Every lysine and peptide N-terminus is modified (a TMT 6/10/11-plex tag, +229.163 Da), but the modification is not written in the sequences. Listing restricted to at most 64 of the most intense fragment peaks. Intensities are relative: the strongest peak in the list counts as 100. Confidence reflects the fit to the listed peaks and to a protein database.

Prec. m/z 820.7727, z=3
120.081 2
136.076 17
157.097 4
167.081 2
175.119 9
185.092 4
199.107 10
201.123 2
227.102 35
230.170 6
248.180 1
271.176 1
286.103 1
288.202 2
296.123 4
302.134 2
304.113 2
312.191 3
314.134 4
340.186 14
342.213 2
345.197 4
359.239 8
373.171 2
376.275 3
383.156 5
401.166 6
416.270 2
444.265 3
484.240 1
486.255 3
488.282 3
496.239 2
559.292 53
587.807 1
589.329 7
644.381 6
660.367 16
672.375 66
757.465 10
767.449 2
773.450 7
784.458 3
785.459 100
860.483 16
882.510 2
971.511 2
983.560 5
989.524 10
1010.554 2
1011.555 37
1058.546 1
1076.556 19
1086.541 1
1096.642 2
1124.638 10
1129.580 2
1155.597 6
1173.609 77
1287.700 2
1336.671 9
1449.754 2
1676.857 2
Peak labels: 175.119 [y(1) +R], 288.202 [y(2) +L], 359.239 [y(3) +A], 488.282 [y(4) +E], 589.329 [y(5) +T], 660.367 [y(6) +A], 773.450 [y(7) +I], 860.483 [y(8) +S], 989.524 [y(9) +E], 1076.556 [y(10) +S], 1173.609 [y(11) +P], 1336.671 [y(12) +Y], 1449.754 [y(13) +L], 345.197 [b(1) +D], 444.265 [b(2) +V], 559.292 [b(3) +D], 672.375 [b(4) +L], 785.459 [b(5) +L], 882.510 [b(6) +P], 1011.555 [b(7) +E], 1124.638 [b(8) +L], 1287.700 [b(9) +Y], 271.176 [y(2)-NH3], 342.213 [y(3)-NH3], 971.511 [y(9)-H2O], 1155.597 [y(11)-H2O], 767.449 [b(5)-H2O], 416.270 [a(2)], 644.381 [a(4)], 757.465 [a(5)], 983.560 [a(7)], 1096.642 [a(8)], 157.097 [PS-CO internal], 167.081 [PS-H2O internal], 185.092 [PS internal], 199.107 [PE-CO internal], 201.123 [SI internal], 227.102 [PE internal], 286.103 [SES-H2O internal], 296.123 [PSE-H2O internal], 302.134 [ATE internal], 304.113 [SES internal], 314.134 [PSE internal], 340.186 [LPE internal], 373.171 [ATEA internal], 401.166 [PSES internal], 136.076 [immonium Y], 230.170 [cleaved tag]
Rank 1: DVDLLPELYPSESIATEALR
P(correct): 99%
Formula: C107[13C]4H179N24[15N]O37
Monoisotopic mass: 2459.2998 Da
Mass error: -1.4 ppm
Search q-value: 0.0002
Measured neutral mass: 2459.296 Da

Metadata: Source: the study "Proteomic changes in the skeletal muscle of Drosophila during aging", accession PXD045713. The sample was sourced from Drosophila melanogaster. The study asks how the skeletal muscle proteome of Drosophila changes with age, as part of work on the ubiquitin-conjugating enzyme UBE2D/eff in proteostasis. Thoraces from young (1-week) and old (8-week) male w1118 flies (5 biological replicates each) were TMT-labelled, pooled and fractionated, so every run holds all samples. The sample: run type: fraction series; strain: w1118; material: thorax (skeletal muscle), male; mixed conditions: age 1 week and 8 weeks; fraction: 10. Enzyme: trypsin. Recorded with HCD fragmentation (instrument: Orbitrap Fusion).